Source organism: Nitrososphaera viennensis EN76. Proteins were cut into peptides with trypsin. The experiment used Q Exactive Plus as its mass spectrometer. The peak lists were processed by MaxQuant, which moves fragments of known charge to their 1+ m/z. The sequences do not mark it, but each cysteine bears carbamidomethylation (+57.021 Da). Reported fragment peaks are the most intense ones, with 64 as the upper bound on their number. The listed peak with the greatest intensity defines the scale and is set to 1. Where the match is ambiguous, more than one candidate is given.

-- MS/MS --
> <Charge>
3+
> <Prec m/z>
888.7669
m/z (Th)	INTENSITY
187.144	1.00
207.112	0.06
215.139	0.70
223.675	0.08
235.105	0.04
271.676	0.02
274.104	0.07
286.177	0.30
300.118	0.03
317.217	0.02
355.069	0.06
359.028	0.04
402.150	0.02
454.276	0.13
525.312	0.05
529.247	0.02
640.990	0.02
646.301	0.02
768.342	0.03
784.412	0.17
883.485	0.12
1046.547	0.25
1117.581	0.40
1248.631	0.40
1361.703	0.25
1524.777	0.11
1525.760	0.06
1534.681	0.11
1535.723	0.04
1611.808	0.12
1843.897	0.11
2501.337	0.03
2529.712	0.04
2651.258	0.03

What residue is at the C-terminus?
Lysine, K.

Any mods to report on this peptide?
None.

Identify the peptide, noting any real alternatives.
TLAYSGEVTMSYLMAYVMQAHGIK (prob. 99%)

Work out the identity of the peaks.
a2	187.144
b2	215.139
y11	1248.631
y10	1117.581
b3	286.177
y12	1361.703
y9	1046.547
y7	784.412
y4	454.276
y14	1611.808
y8	883.485
y16	1843.897
y13	1524.777
internal SGE	274.104
internal AY-CO	207.112
y5	525.312
internal AY	235.105
y3	317.217

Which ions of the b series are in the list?
b2 and b3.

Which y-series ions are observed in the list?
y3, y4, y5, y7, y8, y9, y10, y11, y12, y13, y14 and y16.

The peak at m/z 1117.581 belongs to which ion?
What appears at m/z 1117.581 is y10, namely the last 10 residues (AYVMQAHGIK), charge 1+.